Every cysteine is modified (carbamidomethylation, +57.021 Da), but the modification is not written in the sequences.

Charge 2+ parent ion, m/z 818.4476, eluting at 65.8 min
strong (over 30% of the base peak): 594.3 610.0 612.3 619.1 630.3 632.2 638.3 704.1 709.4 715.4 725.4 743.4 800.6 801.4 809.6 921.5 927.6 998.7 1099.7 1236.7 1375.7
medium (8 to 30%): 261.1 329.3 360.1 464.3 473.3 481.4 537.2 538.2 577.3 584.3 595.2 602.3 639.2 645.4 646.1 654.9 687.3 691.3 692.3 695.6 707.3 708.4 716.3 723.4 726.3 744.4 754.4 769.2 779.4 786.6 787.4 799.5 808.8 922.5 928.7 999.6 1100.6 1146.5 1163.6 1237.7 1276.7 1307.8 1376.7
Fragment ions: 261.1 is y2, 360.1 is y3, 473.3 is y4, 715.4 is y6, 927.6 is y8, 464.3 is y8^2+, 998.7 is y9, 1099.7 is y10, 1236.7 is y11, 619.1 is y11^2+, 1307.8 is y12, 704.1 is y13^2+, 329.3 is b3, 537.2 is b5, 638.3 is b6, 709.4 is b7, 921.5 is b9, 1163.6 is b11, 1276.7 is b12, 1375.7 is b13, 584.3 is y5-NH3, 691.3 is b7-H2O, 1146.5 is b11-NH3, 809.6 is prec-H2O^2+, 639.2 is b6 isotope, 716.3 is y6 isotope, 922.5 is b9 isotope, 928.7 is y8 isotope, 999.6 is y9 isotope, 1100.6 is y10 isotope, 1237.7 is y11 isotope, 1376.7 is b13 isotope
Shortlist: {"NDVAHTALVNQLVNK": "99%"}
PTMs: none; Error: +4.0 ppm; Share of listed intensity explained: 51%; Bonds covered: 10 of 14; Protein match: Pseudouridine synthase (HNR31_000833, A0A7V9Z502); Location: 150-164; Taxon: Thermaerobacillus caldiproteolyticus; Residues the ladder does not order: N1-D2, L8-V9, N10-Q11, N14-K15

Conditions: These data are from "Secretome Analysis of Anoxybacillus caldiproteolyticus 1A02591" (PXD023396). In terms of species, the sample is from Thermaerobacillus caldiproteolyticus. The sample was digested using trypsin. The measurements used LTQ Orbitrap Elite as the mass spectrometer and CID for fragmentation. Low-resolution MS/MS; allow 0.5 m/z on fragment masses.